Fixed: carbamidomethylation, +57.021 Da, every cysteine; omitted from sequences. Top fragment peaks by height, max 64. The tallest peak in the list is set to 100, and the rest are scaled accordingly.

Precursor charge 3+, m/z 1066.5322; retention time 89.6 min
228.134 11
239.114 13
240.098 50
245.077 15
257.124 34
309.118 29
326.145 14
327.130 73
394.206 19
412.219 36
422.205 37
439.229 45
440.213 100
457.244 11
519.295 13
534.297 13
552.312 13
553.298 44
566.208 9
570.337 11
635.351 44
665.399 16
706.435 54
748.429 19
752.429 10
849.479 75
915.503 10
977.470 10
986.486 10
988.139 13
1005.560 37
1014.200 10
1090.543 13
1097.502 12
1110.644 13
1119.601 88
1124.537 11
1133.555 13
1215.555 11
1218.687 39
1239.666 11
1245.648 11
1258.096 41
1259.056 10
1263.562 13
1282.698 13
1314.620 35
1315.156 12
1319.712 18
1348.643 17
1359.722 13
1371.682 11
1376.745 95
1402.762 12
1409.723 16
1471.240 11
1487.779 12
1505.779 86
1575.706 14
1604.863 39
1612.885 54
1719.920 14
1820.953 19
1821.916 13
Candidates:
* QQSLILSYAEDETDVEGTVNGVTLTSSGKR (99%)
Mods: none; Molecular formula: C134H221N37O53; Theoretical neutral mass: 3196.5735 Da; Precursor error: +0.4 ppm; Intensity explained: 69%; Bond coverage: 17 of 29; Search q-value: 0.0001
Matched peaks:
228.134 11 ?
239.114 13 b2-H2O
240.098 50 b2-NH3
245.077 15 int(ED)
257.124 34 b2
309.118 29 ?
326.145 14 b3-H2O
327.130 73 b3-NH3
394.206 19 ?
412.219 36 ?
422.205 37 ?
439.229 45 b4-H2O
440.213 100 b4-NH3
457.244 11 b4
519.295 13 ?
534.297 13 y5
552.312 13 b5-H2O
553.298 44 b5-NH3
566.208 9 ?
570.337 11 ?
635.351 44 y6
665.399 16 b6-H2O
706.435 54 ?
748.429 19 y7
752.429 10 b7-H2O
849.479 75 y8
915.503 10 b8-H2O
977.470 10 ?
986.486 10 ?
988.139 13 ?
1005.560 37 y10
1014.200 10 ?
1090.543 13 ?
1097.502 12 ?
1110.644 13 ?
1119.601 88 y11
1124.537 11 y22-NH3++
1133.555 13 ?
1215.555 11 ?
1218.687 39 y12
1239.666 11 ?
1245.648 11 ?
1258.096 41 y24++
1259.056 10 ?
1263.562 13 ?
1282.698 13 ?
1314.620 35 y25++
1315.156 12 ?
1319.712 18 y13
1348.643 17 ?
1359.722 13 y14-NH3
1371.682 11 ?
1376.745 95 y14
1402.762 12 ?
1409.723 16 ?
1471.240 11 y28++
1487.779 12 y15-H2O
1505.779 86 y15
1575.706 14 b14-H2O
1604.863 39 y16
1612.885 54 ?
1719.920 14 y17
1820.953 19 y18
1821.916 13 ?

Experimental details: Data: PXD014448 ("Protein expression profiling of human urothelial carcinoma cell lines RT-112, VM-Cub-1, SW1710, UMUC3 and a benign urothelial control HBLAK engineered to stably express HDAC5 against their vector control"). The biological material was derived from Homo sapiens. The digest was prepared with trypsin. Fragmentation by HCD; spectra measured on Q Exactive.